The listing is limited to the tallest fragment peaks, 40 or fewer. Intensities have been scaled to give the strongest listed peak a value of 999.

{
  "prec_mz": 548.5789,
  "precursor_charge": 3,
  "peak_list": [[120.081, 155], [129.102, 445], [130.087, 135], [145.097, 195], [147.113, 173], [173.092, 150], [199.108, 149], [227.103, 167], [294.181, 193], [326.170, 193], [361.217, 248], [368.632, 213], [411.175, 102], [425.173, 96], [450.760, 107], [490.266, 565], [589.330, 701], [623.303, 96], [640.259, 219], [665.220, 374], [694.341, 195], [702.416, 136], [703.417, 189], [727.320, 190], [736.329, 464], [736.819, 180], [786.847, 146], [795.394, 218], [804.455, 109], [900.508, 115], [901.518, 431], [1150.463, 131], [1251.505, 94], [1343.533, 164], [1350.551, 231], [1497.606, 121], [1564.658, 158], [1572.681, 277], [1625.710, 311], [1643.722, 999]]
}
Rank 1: ATGPNGEALTAEEAFK with a calcium ion in place of two protons (+37.947 Da) (unlocalised) [0.90]
Precursor neutral mass: 1642.715 Da
Annotation:
- 147.11: y1
- 294.18: y2
- 623.30: y5
- 694.34: y6
- 795.39: y7
- 736.33: y14++
- 1572.68: y15
- 786.85: y15++
- 173.09: b2
- 665.22: b7
- 1150.46: b12
- 1350.55: b14
- 1497.61: b15
- 129.10: y1-H2O
- 130.09: y1-NH3
- 727.32: y14-H2O++
- 145.10: a2
- 1643.72: parent
- 120.08: F immonium

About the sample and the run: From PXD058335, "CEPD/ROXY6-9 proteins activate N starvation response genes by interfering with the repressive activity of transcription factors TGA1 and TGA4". The sample was sourced from Arabidopsis thaliana. Experimental condition: strain: Col-0; material: root; treatment: biotin 150 µM, 1 h; extract: streptavidin pull-down of biotinylated proteins. The digestion used trypsin. The mass spectrometer used for acquisition was Q Exactive HF. The peak lists were processed by MaxQuant, which moves fragments of known charge to their 1+ m/z.